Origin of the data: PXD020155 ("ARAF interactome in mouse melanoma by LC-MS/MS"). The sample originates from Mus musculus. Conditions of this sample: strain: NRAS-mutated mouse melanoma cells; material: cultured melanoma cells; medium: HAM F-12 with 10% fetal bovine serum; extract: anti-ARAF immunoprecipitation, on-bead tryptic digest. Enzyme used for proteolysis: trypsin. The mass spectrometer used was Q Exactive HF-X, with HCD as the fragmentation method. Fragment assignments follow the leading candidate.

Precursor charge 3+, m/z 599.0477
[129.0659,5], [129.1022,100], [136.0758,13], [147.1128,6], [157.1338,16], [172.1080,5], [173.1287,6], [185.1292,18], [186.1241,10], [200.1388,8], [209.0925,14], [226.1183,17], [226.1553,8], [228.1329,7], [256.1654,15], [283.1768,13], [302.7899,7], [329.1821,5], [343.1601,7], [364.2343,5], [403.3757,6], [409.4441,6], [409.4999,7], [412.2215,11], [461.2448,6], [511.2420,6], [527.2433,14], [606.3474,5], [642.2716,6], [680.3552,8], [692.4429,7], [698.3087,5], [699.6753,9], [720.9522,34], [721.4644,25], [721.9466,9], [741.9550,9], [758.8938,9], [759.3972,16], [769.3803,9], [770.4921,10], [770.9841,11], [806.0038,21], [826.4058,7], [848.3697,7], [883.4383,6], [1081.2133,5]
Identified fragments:
y1	147.1128
y13++	692.4429
y14++	720.9522
y15++	770.4921
y16++	806.0038
b2	185.1292
b3	256.1654
y1-H2O	129.1022
a2	157.1338
internal AVG	228.1329
Proposed sequence: ALAVGGLGSIIRVLTARK
Estimated confidence: good
Formula: C80H147N25O21
Cleavages seen: 5 of 17
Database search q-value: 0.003
Protein: Actin-related protein 2/3 complex subunit 5-like protein (Arpc5l, Q9D898)
Organism: Mus musculus
Measured neutral mass: 1794.121 Da